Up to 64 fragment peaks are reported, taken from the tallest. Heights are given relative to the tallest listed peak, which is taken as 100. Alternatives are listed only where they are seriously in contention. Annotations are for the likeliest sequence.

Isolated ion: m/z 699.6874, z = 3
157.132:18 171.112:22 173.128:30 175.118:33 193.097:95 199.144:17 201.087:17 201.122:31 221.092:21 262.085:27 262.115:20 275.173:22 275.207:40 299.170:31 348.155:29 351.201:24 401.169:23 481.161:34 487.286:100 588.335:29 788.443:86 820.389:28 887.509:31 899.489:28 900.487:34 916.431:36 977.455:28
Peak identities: 173.128 is internal SI-CO | 193.097 is a2 | 201.122 is internal SI | 221.092 is b2 | 262.085 is internal NM(+15.99) | 275.207 is y2 | 487.286 is y4 | 588.335 is y5 | 788.443 is y7 | 887.509 is y8
Proposed sequence: GYINM(+15.99)DIASTQVSITPDKK
How sure: 90%
Chemical formula: C90H149N23O32S
Theoretical neutral mass: 2096.0460 Da
Precursor mass error: -2.7 ppm
Backbone bonds with an ion: 6 of 18
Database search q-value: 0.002
Protein: Outer membrane protein assembly factor BamA (opr86, Q9HXY4)
Taxon: Pseudomonas aeruginosa
Neutral mass: 2096.040 Da
Residues the ladder does not order: G1-Y2, I3-Q11, S13-I14, P16-D17

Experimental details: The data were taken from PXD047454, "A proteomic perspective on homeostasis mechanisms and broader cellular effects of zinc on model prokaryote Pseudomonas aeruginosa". The sample is from Pseudomonas aeruginosa PAO1. The proteins were cleaved with trypsin. Data acquired on Q Exactive.